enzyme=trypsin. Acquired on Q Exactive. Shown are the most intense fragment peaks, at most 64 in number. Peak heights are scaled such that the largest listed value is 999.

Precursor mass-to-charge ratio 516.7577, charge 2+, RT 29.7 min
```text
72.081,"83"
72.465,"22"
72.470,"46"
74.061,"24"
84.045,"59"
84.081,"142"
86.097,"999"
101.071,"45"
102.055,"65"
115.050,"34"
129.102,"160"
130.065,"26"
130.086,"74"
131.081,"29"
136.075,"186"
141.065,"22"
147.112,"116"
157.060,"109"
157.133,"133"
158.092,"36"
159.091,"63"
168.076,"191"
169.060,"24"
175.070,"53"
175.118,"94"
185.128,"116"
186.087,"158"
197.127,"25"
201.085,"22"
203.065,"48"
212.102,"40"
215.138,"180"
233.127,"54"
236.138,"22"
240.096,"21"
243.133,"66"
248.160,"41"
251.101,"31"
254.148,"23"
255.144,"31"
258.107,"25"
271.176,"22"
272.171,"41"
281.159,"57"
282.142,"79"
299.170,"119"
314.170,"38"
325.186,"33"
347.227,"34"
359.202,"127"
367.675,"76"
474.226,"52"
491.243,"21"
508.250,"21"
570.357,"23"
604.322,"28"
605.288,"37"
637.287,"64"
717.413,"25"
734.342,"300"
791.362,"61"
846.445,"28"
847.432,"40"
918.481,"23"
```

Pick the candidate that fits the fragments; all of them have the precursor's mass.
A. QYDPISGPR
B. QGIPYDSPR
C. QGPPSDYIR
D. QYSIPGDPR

B fits best.

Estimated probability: 99%
Fragment matches: Imm-Q-NH3 at 84.045, Imm-L/I at 86.097, a1 at 101.071, Imm-Y at 136.075, a2 at 158.092, b2-H2O at 168.076, b2-NH3 at 169.060, int. DS-CO at 175.070, y1 at 175.118, b2 at 186.087, int. DS at 203.065, y2-NH3 at 255.144, a3 at 271.176, y2 at 272.171, b3-H2O at 281.159, b3-NH3 at 282.142, b3 at 299.170, y3 at 359.202, y6²⁺ at 367.675, y4 at 474.226, y5 at 637.287, y6 at 734.342, y7 at 847.432